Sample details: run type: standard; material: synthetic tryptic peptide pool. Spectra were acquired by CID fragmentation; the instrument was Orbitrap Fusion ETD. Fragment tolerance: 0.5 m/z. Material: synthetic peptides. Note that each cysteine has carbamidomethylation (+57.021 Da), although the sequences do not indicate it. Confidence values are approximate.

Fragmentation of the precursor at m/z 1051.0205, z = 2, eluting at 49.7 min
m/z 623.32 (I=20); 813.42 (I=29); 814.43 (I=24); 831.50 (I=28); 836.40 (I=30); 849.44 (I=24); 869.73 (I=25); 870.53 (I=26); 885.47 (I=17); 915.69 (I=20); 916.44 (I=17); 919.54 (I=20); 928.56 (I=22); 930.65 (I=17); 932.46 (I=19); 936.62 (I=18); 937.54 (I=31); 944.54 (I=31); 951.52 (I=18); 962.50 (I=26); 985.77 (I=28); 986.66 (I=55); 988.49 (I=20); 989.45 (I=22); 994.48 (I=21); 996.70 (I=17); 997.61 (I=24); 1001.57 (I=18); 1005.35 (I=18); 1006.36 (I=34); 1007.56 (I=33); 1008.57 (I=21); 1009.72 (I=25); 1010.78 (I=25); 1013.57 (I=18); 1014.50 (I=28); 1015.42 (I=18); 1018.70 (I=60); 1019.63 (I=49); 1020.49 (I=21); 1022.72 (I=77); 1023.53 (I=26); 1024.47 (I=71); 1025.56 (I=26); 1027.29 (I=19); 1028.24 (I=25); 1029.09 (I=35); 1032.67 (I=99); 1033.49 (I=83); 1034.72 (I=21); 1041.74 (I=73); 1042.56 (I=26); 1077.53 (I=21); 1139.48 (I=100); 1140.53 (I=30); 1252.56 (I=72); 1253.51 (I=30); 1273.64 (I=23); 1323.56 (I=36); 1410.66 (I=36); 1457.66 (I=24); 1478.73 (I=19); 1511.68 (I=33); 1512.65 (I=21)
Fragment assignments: y5 623.32, y7 836.40, y8 937.54, y9 1024.47, y10 1139.48, y11 1252.56, y12 1323.56, y13 1410.66, y14 1511.68, y18 2+ 994.48, b8 849.44, b9 962.50, b10 1077.53, b14 1478.73, parent-H2O 2+ 1041.74, y9 iso1 1025.56, y10 iso1 1140.53, y11 iso1 1253.51, y14 iso1 1512.65
Sequences that fit: {"LSFIETSALDSTNVEEAFK": "almost certain, 99%"}
Modifications: none; Formula: C93H145N21O34; Calculated mass: 2100.0263 Da; Error: +0.1 ppm; Explained intensity: 35%; Observed mass: 2100.026 Da; Cleavage: one end was not made by the enzyme